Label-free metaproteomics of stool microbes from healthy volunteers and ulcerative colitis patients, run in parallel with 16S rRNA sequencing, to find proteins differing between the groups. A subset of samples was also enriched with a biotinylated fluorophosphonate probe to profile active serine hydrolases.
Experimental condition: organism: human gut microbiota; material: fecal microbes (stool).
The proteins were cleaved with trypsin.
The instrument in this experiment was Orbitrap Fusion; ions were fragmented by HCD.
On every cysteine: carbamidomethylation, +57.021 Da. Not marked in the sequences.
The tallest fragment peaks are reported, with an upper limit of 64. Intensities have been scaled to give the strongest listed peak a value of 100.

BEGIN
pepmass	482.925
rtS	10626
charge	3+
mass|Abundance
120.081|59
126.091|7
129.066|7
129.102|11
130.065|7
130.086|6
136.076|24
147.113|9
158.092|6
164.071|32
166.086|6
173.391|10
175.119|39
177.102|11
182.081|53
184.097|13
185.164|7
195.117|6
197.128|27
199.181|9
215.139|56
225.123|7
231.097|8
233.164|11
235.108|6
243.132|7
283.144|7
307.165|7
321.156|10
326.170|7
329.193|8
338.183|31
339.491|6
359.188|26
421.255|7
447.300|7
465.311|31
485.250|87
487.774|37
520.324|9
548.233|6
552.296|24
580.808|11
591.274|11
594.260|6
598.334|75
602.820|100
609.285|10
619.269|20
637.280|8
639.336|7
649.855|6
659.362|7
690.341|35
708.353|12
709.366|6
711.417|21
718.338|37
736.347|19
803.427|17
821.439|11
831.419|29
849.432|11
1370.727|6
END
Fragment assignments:
* 175.119 = y1
* 338.183 = y2
* 485.250 = y3
* 598.334 = y4
* 711.417 = y5
* 552.296 = y9^2+
* 602.820 = y10^2+
* 659.362 = y11^2+
* 243.132 = b2
* 637.280 = b6
* 736.347 = b7
* 849.432 = b8
* 158.092 = y1-NH3
* 321.156 = y2-NH3
* 225.123 = b2-H2O
* 326.170 = b3-H2O
* 548.233 = b5-H2O
* 619.269 = b6-H2O
* 718.338 = b7-H2O
* 831.419 = b8-H2O
* 215.139 = a2
* 609.285 = a6
* 708.353 = a7
* 821.439 = a8
* 120.081 = imm. F
* 136.076 = imm. Y
Possible sequences:
#1 EITEAAVLLFYR with a sodium ion in place of a proton (+21.982 Da) (unlocalised) (90%)
Neutral mass: 1445.753 Da